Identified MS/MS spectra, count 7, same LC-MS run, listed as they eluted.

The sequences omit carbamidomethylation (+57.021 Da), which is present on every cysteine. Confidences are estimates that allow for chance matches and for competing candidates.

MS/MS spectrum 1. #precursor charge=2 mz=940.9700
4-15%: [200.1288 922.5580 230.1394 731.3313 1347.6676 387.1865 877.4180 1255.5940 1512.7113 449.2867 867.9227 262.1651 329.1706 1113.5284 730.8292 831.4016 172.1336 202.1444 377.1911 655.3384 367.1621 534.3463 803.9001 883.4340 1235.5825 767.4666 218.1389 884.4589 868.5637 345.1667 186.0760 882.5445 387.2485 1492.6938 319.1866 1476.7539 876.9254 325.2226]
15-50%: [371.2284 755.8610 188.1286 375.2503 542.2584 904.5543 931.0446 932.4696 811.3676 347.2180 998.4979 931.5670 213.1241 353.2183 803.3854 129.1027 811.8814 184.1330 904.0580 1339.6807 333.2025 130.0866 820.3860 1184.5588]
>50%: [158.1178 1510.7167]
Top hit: KIEPGTAADSQQIHEEK (confident, 99%)
Measured neutral mass: 1879.925 Da
Marked peaks: 542.2584 is y4 | 655.3384 is y5 | 998.4979 is y8 | 1113.5284 is y9 | 1184.5588 is y10 | 1255.5940 is y11 | 1510.7167 is y14 | 755.8610 is y14^2 | 820.3860 is y15^2 | 876.9254 is y16^2 | 371.2284 is b3 | 1339.6807 is b13 | 1476.7539 is b14 | 803.3854 is b15^2 | 867.9227 is b16^2 | 129.1027 is y1-H2O | 130.0866 is y1-NH3 | 387.1865 is y3-H2O | 1492.6938 is y14-H2O | 811.3676 is y15-H2O^2 | 811.8814 is y15-NH3^2 | 353.2183 is b3-H2O | 932.4696 is prec-NH3^2

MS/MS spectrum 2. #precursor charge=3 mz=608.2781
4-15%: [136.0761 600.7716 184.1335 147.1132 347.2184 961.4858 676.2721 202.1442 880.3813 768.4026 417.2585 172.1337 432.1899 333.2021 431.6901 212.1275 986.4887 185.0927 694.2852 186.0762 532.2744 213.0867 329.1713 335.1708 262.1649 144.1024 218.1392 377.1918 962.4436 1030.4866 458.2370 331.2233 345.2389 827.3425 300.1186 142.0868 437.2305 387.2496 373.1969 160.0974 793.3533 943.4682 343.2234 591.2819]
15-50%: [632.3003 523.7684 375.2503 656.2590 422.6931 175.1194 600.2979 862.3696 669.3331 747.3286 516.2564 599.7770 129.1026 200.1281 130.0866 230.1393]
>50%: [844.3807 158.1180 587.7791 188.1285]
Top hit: [Acetyl]-TDYNASVSVPDSSGPER (fairly confident, 90%)
Measured neutral mass: 1821.812 Da
Marked peaks: 175.1194 is y1 | 458.2370 is y4 | 632.3003 is y6 | 747.3286 is y7 | 844.3807 is y8 | 422.6931 is y8^2 | 1030.4866 is y10 | 300.1186 is internal-PDS | 136.0761 is imm. Y

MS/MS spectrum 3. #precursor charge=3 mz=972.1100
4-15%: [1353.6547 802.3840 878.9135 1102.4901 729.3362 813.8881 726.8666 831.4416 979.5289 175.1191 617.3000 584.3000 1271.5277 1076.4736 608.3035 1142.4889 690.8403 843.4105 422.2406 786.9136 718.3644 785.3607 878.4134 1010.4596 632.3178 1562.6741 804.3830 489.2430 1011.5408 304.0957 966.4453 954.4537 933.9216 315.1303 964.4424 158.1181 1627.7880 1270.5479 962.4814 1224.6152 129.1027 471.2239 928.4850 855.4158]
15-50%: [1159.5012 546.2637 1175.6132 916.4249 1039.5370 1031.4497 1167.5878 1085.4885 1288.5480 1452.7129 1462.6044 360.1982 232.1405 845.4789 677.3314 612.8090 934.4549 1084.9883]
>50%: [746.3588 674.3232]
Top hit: [Carbamyl]-RPQYSNPPVQGEVMEGADNQGAGEQGR (confident, 99%)
Measured neutral mass: 2913.308 Da
Marked peaks: 175.1191 is y1 | 232.1405 is y2 | 360.1982 is y3 | 489.2430 is y4 | 546.2637 is y5 | 617.3000 is y6 | 674.3232 is y7 | 802.3840 is y8 | 916.4249 is y9 | 1031.4497 is y10 | 1102.4901 is y11 | 1159.5012 is y12 | 1288.5480 is y13 | 813.8881 is b14^2 | 878.4134 is b15^2 | 785.3607 is y8-NH3 | 1142.4889 is y12-NH3 | 1270.5479 is y13-H2O | 1271.5277 is y13-NH3 | 933.9216 is b17-NH3^2 | 315.1303 is internal-QGE | 422.2406 is internal-PPVQ | 608.3035 is internal-PPVQGE | 878.9135 is b15^2 M+1

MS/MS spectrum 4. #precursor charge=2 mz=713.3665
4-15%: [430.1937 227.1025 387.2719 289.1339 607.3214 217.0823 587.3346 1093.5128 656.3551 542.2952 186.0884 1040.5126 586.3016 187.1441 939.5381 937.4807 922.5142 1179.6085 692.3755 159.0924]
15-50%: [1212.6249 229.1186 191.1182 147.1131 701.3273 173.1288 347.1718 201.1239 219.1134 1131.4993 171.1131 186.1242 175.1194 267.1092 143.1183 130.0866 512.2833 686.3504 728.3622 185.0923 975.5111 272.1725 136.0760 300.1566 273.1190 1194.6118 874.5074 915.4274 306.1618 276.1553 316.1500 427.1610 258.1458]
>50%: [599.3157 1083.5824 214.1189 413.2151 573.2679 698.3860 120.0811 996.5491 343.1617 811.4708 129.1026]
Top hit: [Carbamyl]-AVESGQLVSVHEK (confident, 99%)
Measured neutral mass: 1424.718 Da
Marked peaks: 147.1131 is y1 | 276.1553 is y2 | 413.2151 is y3 | 512.2833 is y4 | 599.3157 is y5 | 698.3860 is y6 | 811.4708 is y7 | 996.5491 is y9 | 1083.5824 is y10 | 542.2952 is y10^2 | 1212.6249 is y11 | 656.3551 is y12^2 | 214.1189 is b2 | 343.1617 is b3 | 430.1937 is b4 | 728.3622 is b7 | 129.1026 is y1-H2O | 130.0866 is y1-NH3 | 258.1458 is y2-H2O | 1194.6118 is y11-H2O | 186.1242 is a2 | 186.0884 is internal-GQ | 201.1239 is internal-VE-CO | 217.0823 is internal-ES | 229.1186 is internal-VE | 267.1092 is internal-HE | 273.1190 is internal-SGQ | 316.1500 is internal-VES

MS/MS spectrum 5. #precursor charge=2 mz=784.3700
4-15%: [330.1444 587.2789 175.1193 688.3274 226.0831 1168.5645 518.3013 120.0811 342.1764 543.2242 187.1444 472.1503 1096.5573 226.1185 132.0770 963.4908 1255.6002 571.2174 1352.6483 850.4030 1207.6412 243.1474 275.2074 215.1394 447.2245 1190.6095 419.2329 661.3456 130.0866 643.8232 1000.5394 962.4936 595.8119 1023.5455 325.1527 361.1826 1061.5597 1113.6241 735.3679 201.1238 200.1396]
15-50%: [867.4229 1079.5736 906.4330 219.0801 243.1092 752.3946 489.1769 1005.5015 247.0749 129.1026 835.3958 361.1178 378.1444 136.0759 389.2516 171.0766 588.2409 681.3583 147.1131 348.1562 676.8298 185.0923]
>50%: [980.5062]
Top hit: DMNQVLDAYENKK (fairly confident, 90%)
Measured neutral mass: 1566.725 Da
Marked peaks: 147.1131 is y1 | 275.2074 is y2 | 389.2516 is y3 | 681.3583 is y5 | 752.3946 is y6 | 867.4229 is y7 | 980.5062 is y8 | 1079.5736 is y9 | 1207.6412 is y10 | 661.3456 is y11^2 | 247.0749 is b2 | 361.1178 is b3 | 489.1769 is b4 | 588.2409 is b5 | 129.1026 is y1-H2O | 130.0866 is y1-NH3 | 735.3679 is y6-NH3 | 850.4030 is y7-NH3 | 962.4936 is y8-H2O | 1061.5597 is y9-H2O | 1190.6095 is y10-NH3 | 595.8119 is y10-NH3^2 | 472.1503 is b4-NH3 | 571.2174 is b5-NH3 | 219.0801 is a2 | 243.1092 is internal-NQ | 243.1474 is internal-NK | 342.1764 is internal-NQV | 136.0759 is imm. Y

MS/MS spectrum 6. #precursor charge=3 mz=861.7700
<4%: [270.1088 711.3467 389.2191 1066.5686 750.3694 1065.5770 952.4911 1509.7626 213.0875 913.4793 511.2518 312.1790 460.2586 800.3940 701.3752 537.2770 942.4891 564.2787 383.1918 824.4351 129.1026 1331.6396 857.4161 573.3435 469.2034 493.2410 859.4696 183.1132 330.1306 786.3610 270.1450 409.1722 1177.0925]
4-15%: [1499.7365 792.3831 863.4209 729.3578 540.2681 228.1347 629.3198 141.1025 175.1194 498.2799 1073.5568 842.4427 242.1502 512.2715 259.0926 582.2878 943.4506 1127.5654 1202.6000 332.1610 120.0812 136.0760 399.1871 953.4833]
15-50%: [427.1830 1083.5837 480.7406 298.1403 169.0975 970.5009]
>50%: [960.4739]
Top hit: LGPDGAAFLQIPAEEIPAYMSVHR picked at isotope +1 (fairly confident, 90%)
Measured neutral mass: 2582.288 Da (M+1 peak)
Marked peaks: 175.1194 is y1 | 312.1790 is y2 | 498.2799 is y4 | 629.3198 is y5 | 792.3831 is y6 | 863.4209 is y7 | 960.4739 is y8 | 480.7406 is y8^2 | 1073.5568 is y9 | 537.2770 is y9^2 | 1202.6000 is y10 | 1331.6396 is y11 | 1499.7365 is y13 | 750.3694 is y13^2 | 383.1918 is b4 | 511.2518 is b6 | 582.2878 is b7 | 729.3578 is b8 | 842.4427 is b9 | 970.5009 is b10 | 1083.5837 is b11 | 1509.7626 is b15 | 943.4506 is y8-NH3 | 493.2410 is b6-H2O | 564.2787 is b7-H2O | 711.3467 is b8-H2O | 824.4351 is b9-H2O | 952.4911 is b10-H2O | 953.4833 is b10-NH3 | 1065.5770 is b11-H2O | 141.1025 is internal-PA-CO | 169.0975 is internal-PA | 213.0875 is internal-PD | 242.1502 is internal-LQ | 259.0926 is internal-EE | 270.1088 is internal-GPD | 298.1403 is internal-PAE | 330.1306 is internal-AEE | 332.1610 is internal-PAY | 389.2191 is internal-FLQ | 427.1830 is internal-PAEE | 460.2586 is internal-AFLQ | 540.2681 is internal-PAEEI | 120.0812 is imm. F | 136.0760 is imm. Y

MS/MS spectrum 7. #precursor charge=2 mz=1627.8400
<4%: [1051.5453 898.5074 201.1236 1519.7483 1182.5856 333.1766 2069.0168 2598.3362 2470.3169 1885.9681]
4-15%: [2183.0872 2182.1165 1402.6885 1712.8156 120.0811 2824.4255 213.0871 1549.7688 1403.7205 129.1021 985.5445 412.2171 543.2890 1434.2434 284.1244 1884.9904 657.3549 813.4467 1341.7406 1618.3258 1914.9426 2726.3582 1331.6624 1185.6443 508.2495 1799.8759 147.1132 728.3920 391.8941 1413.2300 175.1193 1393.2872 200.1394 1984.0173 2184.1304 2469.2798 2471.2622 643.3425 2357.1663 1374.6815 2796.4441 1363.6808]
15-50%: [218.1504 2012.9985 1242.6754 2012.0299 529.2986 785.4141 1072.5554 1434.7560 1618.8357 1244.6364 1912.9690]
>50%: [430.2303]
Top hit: ASLDRPFTNLESAFYSIVGLSSLGAQVPDAK picked at isotope +1 (fairly confident, 90%)
Measured neutral mass: 3253.665 Da (M+1 peak)
Marked peaks: 147.1132 is y1 | 218.1504 is y2 | 333.1766 is y3 | 430.2303 is y4 | 529.2986 is y5 | 657.3549 is y6 | 728.3920 is y7 | 785.4141 is y8 | 898.5074 is y9 | 985.5445 is y10 | 1072.5554 is y11 | 1185.6443 is y12 | 1242.6754 is y13 | 1341.7406 is y14 | 1434.2434 is y27^2 | 543.2890 is b5 | 1244.6364 is b11 | 1331.6624 is b12 | 1402.6885 is b13 | 1549.7688 is b14 | 1712.8156 is b15 | 1799.8759 is b16 | 1912.9690 is b17 | 2012.0299 is b18 | 2069.0168 is b19 | 2182.1165 is b20 | 2469.2798 is b23 | 2824.4255 is b27 | 129.1021 is y1-H2O | 200.1394 is y2-H2O | 201.1236 is y2-NH3 | 412.2171 is y4-H2O | 1403.7205 is b27-H2O^2 | 1984.0173 is a18 | 2796.4441 is a27 | 1618.3258 is prec-H2O^2 | 1618.8357 is prec-NH3^2 | 213.0871 is internal-PD | 284.1244 is internal-PDA | 120.0811 is imm. F | 1434.7560 is y27^2 M+1

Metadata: Sample species: Homo sapiens. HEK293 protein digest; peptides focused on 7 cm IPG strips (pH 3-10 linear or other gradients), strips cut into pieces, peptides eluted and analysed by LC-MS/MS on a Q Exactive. Sample conditions: run type: fraction series; strain: HEK293; material: cells; dose: 250 µg peptide; fraction: 03. Digested with trypsin. The technique used to fragment the peptides was HCD.